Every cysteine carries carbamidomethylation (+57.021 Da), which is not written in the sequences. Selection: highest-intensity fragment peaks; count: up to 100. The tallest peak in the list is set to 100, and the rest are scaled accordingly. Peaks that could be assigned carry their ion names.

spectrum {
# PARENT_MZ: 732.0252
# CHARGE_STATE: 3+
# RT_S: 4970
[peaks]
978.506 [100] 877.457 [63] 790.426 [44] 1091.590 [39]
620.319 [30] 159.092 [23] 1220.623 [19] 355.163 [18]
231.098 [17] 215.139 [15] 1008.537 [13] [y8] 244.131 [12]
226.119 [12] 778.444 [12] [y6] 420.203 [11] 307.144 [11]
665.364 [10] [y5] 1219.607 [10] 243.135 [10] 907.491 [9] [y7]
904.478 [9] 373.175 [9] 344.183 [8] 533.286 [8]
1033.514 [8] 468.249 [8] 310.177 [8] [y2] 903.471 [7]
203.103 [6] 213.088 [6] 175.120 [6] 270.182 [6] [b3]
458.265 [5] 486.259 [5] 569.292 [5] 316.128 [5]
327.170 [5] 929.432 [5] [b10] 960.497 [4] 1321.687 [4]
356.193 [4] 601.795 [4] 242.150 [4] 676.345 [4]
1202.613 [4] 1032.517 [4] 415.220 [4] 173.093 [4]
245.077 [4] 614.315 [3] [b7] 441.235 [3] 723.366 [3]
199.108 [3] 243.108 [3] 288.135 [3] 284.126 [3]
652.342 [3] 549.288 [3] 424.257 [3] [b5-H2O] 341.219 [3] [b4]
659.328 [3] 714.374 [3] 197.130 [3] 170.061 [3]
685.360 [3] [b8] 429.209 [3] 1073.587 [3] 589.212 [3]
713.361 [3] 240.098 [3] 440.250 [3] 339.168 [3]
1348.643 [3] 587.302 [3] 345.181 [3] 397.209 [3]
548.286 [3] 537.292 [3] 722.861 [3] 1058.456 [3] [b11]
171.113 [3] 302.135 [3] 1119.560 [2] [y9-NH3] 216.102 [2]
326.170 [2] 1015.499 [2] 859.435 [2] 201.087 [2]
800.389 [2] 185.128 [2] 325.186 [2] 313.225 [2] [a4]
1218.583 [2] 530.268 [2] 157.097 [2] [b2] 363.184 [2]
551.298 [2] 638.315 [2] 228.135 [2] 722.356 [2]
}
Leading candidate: VGLATGDAEDEQTEINQLYK
Reliability: very likely, 90%
Also possible: -
Molecular formula: C93H148N24O37
Calculated mass: 2193.0437 Da
Mass error: +4.6 ppm
Explained intensity: 11%
Bond coverage: 12 of 19
Protein: Angiotensin-converting enzyme (BmAcer, Q9NDS8)
Position in protein: 424-443
Taxon: Bombyx mori
Neutral mass: 2193.054 Da
Likely co-fragmented peptide: AATELTSGISLGGMR [z=2] - y1 175.120, b3 244.131, y3 363.184, b4 373.175, y4 420.203, b5 486.259, y5 533.286, b6 587.302, y6 620.319, y8 790.426, y9 877.457, y10 978.506, y11 1091.590, y13 1321.687

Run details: Taxonomy: Bombyx mori. enzyme=trypsin. Fragmentation: HCD; instrument: Orbitrap Exploris 480.